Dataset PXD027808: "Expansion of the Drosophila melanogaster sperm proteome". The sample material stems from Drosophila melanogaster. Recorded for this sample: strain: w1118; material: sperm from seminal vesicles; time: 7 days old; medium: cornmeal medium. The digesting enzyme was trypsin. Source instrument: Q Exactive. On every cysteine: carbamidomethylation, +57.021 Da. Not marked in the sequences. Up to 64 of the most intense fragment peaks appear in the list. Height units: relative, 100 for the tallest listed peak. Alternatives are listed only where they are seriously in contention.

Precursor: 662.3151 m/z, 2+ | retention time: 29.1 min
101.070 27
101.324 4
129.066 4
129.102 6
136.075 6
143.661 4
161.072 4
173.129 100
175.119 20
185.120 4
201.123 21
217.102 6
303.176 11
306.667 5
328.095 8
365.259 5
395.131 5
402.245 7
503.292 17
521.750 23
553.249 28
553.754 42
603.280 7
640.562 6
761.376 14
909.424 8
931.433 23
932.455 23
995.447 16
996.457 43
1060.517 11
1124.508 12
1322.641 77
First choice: TVQSM[Oxidation]EETVQR (99%)
Modified residues: oxidation on M5
Molecular formula: C52H90N16O22S
Mass error: +1.5 ppm
Explained intensity: 45%
Bond coverage: 7 of 10
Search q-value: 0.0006
Order taken from the database: T1-V2, S4-M5
Fragment annotation: 101.070 Q immonium, 173.129 a2, 175.119 y1, 201.123 b2, 303.176 y2, 402.245 y3, 503.292 y4, 553.249 y9-H2O^2, 603.280 y10-NH3^2, 761.376 y6, 995.447 y8